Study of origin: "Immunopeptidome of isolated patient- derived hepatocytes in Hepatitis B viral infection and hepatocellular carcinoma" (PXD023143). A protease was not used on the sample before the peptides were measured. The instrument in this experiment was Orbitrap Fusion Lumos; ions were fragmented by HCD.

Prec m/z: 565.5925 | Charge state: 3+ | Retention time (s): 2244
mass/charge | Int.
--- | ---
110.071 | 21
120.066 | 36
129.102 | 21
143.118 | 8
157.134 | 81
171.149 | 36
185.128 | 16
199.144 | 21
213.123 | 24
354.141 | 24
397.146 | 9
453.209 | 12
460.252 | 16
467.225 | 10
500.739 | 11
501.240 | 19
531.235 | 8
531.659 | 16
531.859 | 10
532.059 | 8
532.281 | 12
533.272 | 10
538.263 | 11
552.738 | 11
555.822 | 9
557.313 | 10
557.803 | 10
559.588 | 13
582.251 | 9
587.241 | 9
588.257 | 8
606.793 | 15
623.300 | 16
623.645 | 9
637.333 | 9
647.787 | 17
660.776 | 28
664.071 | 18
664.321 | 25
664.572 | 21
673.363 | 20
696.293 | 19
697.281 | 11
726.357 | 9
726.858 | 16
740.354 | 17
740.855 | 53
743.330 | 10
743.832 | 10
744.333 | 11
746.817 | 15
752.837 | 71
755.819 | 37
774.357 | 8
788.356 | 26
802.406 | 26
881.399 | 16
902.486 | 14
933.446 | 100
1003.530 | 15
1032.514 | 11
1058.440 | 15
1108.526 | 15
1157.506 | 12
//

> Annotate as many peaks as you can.
y1 +T at 120.07 | y6 at 587.24 | y8 +GV at 743.33 | y11 +EDA at 1058.44 | y12 +V at 1157.51 | y13^2+ +H at 647.79 | y15^2+ +SE at 755.82 | b2 +AI at 185.13 | b5 +SEH at 538.26 | b6 +V at 637.33 | b8 +ED at 881.40 | b11 +AGV at 1108.53 | b12^2+ +H at 623.30 | b15^2+ +SGD at 752.84 | b16^2+ +A at 788.36 | y15-H2O^2+ at 746.82 | b15-H2O^2+ at 743.83 | a2 at 157.13 | precursor-H2O^3+ at 559.59 | internal SEH at 354.14 | internal HSGD at 397.15 | internal SEHV at 453.21 | internal ISEH at 467.23 | imm. H at 110.07 | b15-H2O^2+ iso1 at 744.33

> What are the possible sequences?
AISEHVEDAGVHSGDAT [99%]
Probable co-eluting peptide: VVMENVGQQK/2 at m/z 566.30, with b2 at 199.14 | y4 at 460.25 | y6 at 673.36 | y7 at 802.41 | y8 at 933.45 | y9 at 1032.51